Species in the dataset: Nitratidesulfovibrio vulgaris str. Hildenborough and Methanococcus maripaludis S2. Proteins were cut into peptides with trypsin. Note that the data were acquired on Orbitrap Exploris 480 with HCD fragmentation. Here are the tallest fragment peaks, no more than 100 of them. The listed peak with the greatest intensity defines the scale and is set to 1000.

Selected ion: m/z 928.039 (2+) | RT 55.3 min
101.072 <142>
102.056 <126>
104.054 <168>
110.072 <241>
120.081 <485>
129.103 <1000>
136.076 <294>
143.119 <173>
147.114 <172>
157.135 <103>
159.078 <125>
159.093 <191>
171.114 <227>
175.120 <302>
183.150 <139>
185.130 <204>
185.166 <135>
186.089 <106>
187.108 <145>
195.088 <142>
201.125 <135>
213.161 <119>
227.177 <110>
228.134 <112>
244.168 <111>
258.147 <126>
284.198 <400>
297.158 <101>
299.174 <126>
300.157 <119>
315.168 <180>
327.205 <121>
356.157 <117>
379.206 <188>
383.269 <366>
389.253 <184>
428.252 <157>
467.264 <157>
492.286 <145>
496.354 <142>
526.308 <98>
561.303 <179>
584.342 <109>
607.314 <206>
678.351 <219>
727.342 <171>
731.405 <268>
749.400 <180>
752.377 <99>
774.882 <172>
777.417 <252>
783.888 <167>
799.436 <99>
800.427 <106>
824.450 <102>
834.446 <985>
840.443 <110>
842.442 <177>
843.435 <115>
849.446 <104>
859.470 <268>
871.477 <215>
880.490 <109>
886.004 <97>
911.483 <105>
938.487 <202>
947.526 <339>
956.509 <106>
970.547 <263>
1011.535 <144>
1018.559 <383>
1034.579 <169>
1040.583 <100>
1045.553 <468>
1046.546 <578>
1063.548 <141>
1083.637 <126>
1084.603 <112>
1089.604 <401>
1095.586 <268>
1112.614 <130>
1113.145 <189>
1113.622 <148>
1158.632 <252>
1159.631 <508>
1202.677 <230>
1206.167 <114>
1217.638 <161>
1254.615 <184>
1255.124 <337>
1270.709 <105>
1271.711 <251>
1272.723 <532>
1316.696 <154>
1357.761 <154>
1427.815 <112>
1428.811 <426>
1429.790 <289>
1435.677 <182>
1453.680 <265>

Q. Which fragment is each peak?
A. 175.12 is y1 +R, 389.25 is y3 +TL, 561.30 is y5 +GD, 731.41 is y7 +GI, 859.47 is y8 +Q, 1045.55 is y9 +W, 1158.63 is y10 +L, 1271.71 is y11 +L, 1427.82 is y13 +GV, 159.08 is b2 +SA, 258.15 is b3 +V, 315.17 is b4 +G, 428.25 is b5 +L, 584.34 is b7 +GV, 842.44 is y8-NH3, 297.16 is b4-H2O, 467.26 is b6-H2O, 101.07 is immonium Q, 159.09 is immonium W

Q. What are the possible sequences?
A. SAVGLGVLLWQGIGDTLR
Confidence in the match: highly likely, 90%
Close rivals: none in contention

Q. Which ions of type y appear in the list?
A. y1, y3, y5, y7, y8, y9, y10, y11 and y13.